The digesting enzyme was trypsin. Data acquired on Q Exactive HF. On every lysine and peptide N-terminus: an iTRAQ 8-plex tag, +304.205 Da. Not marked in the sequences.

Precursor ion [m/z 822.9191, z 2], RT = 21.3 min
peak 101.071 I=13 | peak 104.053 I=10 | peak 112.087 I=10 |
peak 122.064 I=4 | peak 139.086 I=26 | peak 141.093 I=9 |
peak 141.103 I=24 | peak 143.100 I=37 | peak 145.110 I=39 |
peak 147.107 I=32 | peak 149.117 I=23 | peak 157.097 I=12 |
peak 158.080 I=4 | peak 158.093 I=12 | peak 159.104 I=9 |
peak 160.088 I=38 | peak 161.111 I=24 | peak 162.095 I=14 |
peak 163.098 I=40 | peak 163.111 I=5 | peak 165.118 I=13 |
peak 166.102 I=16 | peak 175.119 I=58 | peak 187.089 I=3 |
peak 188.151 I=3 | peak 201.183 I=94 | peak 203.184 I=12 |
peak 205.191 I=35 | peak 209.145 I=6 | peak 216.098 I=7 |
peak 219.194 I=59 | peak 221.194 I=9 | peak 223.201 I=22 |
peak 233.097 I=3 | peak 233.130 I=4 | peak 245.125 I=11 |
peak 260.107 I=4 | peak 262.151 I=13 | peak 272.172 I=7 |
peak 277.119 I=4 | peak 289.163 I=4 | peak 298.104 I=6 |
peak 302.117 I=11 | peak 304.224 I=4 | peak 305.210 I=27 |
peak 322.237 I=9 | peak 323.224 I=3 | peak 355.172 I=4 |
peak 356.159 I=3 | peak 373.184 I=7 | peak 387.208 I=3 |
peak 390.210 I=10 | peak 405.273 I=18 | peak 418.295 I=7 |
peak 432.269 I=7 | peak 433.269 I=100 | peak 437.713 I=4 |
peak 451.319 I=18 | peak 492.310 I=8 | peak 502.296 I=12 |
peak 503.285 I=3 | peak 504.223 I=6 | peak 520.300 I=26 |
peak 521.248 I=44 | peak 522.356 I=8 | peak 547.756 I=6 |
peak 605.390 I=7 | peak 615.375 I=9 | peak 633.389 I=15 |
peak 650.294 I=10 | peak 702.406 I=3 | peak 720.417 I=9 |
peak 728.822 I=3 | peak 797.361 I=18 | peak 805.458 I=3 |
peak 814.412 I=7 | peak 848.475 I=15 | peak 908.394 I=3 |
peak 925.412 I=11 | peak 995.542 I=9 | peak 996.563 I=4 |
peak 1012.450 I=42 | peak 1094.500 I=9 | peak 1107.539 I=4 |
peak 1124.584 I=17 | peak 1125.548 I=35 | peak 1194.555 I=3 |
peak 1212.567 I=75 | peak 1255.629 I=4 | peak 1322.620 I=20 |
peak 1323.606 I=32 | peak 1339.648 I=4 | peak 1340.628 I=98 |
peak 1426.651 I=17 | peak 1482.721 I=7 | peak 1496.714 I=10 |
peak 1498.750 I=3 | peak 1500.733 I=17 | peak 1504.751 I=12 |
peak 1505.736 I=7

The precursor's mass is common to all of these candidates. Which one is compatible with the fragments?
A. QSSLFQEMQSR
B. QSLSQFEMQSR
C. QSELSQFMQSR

B fits best. b and y ion matches: 14 for A, 18 for B and 10 for C.

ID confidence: confident, 99%
Peaks accounted for: [(433.269, "b1"), (1212.567, "y10"), (175.119, "y1"), (521.248, "y4"), (1012.450, "y8"), (1125.548, "y9"), (305.210, "tag ion"), (520.300, "b2"), (797.361, "y6"), (405.273, "a1"), (1124.584, "b7"), (848.475, "b5"), (633.389, "b3"), (101.071, "immonium Q"), (262.151, "y2"), (158.093, "y1-NH3"), (502.296, "b2-H2O"), (925.412, "y7"), (245.125, "y2-NH3"), (104.053, "immonium M"), (390.210, "y3"), (112.087, "immonium R-NH3"), (650.294, "y5"), (615.375, "b3-H2O"), (720.417, "b4"), (995.542, "b6"), (492.310, "a2"), (605.390, "a3"), (373.184, "y3-NH3"), (814.412, "precursor-NH3(2+)"), (504.223, "y4-NH3"), (1107.539, "y9-H2O"), (1255.629, "b8"), (702.406, "b4-H2O"), (908.394, "y7-NH3"), (1194.555, "y10-H2O"), (503.285, "b2-NH3")]